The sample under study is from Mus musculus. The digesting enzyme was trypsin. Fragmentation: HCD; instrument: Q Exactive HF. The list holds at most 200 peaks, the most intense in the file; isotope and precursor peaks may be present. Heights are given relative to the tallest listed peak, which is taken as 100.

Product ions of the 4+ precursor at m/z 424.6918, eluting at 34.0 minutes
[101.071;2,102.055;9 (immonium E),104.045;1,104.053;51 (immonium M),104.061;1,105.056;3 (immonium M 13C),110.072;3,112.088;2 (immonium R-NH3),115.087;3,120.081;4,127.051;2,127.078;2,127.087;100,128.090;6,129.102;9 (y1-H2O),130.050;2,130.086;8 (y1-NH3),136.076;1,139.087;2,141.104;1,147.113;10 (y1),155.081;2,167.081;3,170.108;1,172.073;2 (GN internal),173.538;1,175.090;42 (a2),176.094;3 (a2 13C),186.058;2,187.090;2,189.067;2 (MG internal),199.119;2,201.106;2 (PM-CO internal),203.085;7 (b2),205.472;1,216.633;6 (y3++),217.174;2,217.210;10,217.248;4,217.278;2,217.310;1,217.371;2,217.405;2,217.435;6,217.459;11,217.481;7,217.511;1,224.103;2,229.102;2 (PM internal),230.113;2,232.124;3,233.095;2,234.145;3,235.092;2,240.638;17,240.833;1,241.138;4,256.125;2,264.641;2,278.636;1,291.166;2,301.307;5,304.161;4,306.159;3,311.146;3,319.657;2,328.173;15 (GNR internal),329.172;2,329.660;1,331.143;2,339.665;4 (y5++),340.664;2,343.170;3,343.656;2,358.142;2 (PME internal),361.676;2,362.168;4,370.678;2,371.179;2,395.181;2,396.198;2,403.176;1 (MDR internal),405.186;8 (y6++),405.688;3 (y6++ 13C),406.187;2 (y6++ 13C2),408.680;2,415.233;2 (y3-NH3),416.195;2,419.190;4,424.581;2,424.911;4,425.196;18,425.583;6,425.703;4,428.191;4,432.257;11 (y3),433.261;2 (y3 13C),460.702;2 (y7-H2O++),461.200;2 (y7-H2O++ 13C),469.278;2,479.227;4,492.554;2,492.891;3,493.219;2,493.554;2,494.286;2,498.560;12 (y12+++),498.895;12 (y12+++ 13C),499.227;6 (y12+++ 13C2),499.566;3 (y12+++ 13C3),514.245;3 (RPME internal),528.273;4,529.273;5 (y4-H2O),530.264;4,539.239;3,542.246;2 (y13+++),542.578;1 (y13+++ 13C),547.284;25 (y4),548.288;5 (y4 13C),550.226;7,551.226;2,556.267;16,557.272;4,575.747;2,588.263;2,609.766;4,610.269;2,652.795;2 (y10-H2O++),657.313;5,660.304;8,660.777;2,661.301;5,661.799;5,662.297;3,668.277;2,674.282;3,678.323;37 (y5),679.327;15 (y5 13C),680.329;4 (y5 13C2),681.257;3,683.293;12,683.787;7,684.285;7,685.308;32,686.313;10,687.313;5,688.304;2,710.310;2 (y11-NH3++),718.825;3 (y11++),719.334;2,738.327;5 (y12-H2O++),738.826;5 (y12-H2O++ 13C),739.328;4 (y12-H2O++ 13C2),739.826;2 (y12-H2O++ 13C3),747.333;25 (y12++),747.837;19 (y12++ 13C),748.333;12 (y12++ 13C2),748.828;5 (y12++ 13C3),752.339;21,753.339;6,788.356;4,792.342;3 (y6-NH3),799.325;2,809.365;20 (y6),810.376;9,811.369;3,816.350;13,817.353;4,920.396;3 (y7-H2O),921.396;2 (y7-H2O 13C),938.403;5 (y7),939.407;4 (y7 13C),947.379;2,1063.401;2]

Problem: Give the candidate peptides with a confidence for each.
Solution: AMGNRPMEMMDREK
Confidence in the match: high

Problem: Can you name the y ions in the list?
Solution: y1, y3, y4, y5, y6, y7, y11, y12 and y13.

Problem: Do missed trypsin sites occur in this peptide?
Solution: The missed-cleavage count is 1, with no cut after R12.